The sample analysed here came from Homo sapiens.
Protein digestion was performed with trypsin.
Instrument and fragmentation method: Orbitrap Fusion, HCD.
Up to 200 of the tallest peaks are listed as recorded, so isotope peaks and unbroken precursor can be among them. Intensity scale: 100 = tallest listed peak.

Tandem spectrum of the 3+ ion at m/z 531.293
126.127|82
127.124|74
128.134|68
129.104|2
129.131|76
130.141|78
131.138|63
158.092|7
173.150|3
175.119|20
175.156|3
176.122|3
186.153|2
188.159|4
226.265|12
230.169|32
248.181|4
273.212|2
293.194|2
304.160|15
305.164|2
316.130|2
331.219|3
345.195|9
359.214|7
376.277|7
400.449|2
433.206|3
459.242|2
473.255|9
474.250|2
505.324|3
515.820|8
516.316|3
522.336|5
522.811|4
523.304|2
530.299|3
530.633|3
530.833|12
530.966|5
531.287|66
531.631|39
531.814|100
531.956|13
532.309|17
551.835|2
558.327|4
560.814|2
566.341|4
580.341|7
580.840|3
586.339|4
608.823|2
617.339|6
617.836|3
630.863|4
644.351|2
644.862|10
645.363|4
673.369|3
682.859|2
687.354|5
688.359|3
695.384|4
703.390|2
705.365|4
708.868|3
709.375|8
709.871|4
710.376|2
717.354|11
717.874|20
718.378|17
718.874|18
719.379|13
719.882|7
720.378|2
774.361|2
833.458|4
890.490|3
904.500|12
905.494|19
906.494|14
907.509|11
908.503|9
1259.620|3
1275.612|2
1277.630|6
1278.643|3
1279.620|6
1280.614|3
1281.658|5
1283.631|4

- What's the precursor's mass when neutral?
  First m/z − 1.00728, then × 3: 1590.857 Da.

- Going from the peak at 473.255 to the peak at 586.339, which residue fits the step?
  Taking the difference yields 113.084, in agreement with leucine or isoleucine (L/I), residue mass 113.084.

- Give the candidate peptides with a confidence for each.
  (+229.16)-ENISK(+229.16)EEER (very strong)

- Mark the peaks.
  126.127 reporter ion; 130.141 reporter ion; 129.131 reporter ion; 127.124 reporter ion; 128.134 reporter ion; 131.138 reporter ion; 230.169 tag ion; 175.119 y1; 304.160 y2; 644.862 b7^2+; 473.255 b2; 709.375 b8^2+; 515.820 b5^2+; 158.092 y1-NH3; 359.214 b1; 580.341 b6^2+; 617.339 y8^2+; 645.363 b7^2+ isotope; 709.871 b8^2+ isotope; 586.339 b3; 580.840 b6^2+ isotope; 176.122 y1 isotope; 617.836 y8^2+ isotope; 433.206 y3; 673.369 b4; 331.219 a1; 710.376 b8^2+ 2nd isotope; 305.164 y2 isotope; 608.823 y8-NH3^2+

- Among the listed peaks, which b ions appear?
  b1, b2, b3, b4, b5, b6, b7 and b8.

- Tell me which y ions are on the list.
  y1, y2, y3 and y8.

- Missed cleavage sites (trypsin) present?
  Cleavage did not occur after K5; the total is 1.